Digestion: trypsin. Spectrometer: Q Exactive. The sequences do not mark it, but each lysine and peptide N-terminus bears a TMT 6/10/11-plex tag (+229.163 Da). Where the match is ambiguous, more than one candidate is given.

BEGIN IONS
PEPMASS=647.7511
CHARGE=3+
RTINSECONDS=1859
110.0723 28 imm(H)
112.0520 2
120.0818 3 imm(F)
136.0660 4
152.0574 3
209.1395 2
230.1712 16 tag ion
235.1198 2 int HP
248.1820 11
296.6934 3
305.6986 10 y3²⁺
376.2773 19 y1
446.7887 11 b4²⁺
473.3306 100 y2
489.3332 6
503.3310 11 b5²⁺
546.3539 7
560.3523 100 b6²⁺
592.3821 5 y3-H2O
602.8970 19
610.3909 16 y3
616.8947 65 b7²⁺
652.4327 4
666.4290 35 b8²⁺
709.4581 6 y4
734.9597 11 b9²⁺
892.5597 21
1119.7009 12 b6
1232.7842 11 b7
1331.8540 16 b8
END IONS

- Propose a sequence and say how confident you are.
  {"KFGTINIVHPK": "very high, 99%"}

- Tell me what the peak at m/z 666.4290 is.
  What appears at m/z 666.4290 is b8²⁺, namely the first 8 residues (KFGTINIV), charge 2+.

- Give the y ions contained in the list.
  y1, y2, y3 and y4.